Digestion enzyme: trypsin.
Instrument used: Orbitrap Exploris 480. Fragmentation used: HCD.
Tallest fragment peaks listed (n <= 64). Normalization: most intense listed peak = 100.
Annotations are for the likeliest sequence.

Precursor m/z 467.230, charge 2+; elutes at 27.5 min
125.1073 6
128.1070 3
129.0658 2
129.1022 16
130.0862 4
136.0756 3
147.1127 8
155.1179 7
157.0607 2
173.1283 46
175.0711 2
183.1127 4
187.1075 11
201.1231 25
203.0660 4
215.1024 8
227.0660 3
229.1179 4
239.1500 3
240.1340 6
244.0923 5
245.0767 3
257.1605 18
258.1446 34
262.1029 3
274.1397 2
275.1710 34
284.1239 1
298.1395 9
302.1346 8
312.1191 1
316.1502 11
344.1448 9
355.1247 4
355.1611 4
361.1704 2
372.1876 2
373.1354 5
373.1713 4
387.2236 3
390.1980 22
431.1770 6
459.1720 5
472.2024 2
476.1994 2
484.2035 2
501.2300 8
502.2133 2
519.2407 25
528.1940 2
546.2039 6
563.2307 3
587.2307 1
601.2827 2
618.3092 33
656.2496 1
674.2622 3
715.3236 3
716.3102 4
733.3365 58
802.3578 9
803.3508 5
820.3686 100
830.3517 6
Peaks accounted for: 129.1022 = y1-18, 130.0862 = y1-17, 147.1127 = y1, 173.1283 = a2, 175.0711 = int(SD-28), 183.1127 = b2-18, 187.1075 = int(DV-28), 201.1231 = b2, 203.0660 = int(SD), 215.1024 = int(DV), 227.0660 = int(ED-18), 229.1179 = int(VE), 244.0923 = int(DQ), 245.0767 = int(ED), 257.1605 = y2-18, 258.1446 = y2-17, 275.1710 = y2, 284.1239 = int(SDV-18), 298.1395 = b3-18, 302.1346 = int(SDV), 316.1502 = b3, 344.1448 = int(DVE), 355.1247 = int(EDQ-18), 372.1876 = y3-18, 373.1354 = int(EDQ), 373.1713 = y3-17, 390.1980 = y3, 431.1770 = int(SDVE), 459.1720 = int(DVED), 472.2024 = int(VEDQ), 501.2300 = y4-18, 502.2133 = y4-17, 519.2407 = y4, 601.2827 = y5-17, 618.3092 = y5, 715.3236 = y6-18, 716.3102 = y6-17, 733.3365 = y6, 802.3578 = y7-18, 820.3686 = y7
Candidate peptides:
1. LSDVEDQK (99%)
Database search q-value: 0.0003
Observed mass: 932.445 Da
Cleavage: one end was not made by the enzyme
Residues the ladder does not order: none